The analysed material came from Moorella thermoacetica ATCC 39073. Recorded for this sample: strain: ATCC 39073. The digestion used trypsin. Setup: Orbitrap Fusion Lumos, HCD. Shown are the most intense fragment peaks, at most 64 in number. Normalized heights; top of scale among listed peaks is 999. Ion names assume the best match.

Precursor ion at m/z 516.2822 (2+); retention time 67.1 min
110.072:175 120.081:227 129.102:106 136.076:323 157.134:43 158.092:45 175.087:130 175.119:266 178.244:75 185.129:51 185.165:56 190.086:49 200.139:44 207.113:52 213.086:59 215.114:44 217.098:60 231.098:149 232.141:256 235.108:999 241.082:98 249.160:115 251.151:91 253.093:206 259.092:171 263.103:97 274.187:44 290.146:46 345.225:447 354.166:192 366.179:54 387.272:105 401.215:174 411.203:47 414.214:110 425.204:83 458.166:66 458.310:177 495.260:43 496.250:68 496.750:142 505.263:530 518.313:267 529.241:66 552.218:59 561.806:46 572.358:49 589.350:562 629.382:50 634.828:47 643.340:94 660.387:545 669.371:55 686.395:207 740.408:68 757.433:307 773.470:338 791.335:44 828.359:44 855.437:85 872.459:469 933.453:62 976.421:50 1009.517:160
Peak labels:
- y5+, 589.350
- y6+, 660.387
- y7+, 773.470
- y4+, 518.313
- y1+, 175.119
- b3-H2O+, 354.166
- b2+, 259.092
- a2+, 231.098
- y3+, 387.272
- b2-H2O+, 241.082
- b4-H2O+, 425.204
- y1-NH3+, 158.092
- y2+, 274.187
Candidate: EELAAMLVR
Certainty: 99%
Competing matches: none
PTMs: none
Formula: C44H78N12O14S
Theoretical neutral mass: 1030.5481 Da
Mass error: +1.7 ppm
Order not shown by the fragments: none
Probable co-eluting peptide: DFYIHDAGGNLIGR, charge 3, m/z 516.59; its peaks: y2+ 232.141, b2+ 263.103, y3+ 345.225, y4+ 458.310, y7+ 686.395, y8+ 757.433, b6+ 791.335, y9+ 872.459, b9+ 976.421, y10+ 1009.517